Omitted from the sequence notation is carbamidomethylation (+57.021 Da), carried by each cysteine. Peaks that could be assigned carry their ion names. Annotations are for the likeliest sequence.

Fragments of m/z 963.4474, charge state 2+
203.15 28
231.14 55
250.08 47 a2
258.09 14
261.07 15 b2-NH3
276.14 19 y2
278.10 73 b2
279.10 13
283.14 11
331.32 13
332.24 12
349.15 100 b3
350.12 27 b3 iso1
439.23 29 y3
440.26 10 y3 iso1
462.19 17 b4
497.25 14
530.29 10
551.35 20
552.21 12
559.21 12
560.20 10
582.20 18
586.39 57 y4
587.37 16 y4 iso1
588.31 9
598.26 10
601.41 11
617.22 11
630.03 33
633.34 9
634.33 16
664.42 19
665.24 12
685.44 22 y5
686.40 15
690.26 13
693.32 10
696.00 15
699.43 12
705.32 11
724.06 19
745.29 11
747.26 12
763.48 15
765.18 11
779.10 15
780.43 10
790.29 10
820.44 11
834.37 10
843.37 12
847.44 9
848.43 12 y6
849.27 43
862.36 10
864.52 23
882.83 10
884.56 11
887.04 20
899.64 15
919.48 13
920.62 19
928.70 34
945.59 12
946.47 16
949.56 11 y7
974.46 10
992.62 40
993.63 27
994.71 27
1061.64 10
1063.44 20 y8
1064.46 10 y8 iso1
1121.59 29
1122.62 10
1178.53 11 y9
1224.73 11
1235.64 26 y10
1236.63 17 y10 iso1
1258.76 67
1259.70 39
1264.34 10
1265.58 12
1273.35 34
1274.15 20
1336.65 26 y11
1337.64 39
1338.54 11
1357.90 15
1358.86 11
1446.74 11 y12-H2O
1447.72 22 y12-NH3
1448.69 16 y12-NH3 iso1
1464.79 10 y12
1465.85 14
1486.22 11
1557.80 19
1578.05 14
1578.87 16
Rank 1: NYALQTGDNTYVFYEK
Match probability: 99%
Other contenders: none
PTMs: none
Monoisotopic mass: 1924.8843 Da
Bonds covered: 13 of 15
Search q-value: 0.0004
Observed mass: 1924.880 Da
Residues the ladder does not order: N1-Y2, E15-K16

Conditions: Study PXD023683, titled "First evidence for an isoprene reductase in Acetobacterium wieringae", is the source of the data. Recorded for this sample: organism: enrichment culture (Acetobacterium wieringae and Comamonas sp.); material: cells; medium: H2/bicarbonate minimal medium; treatment: isoprene; time: 10 days. Digestion enzyme: trypsin. Mass spectrometer Orbitrap Fusion Lumos, fragmentation HCD. Fragments were measured at unit resolution, so match them within 0.5 m/z.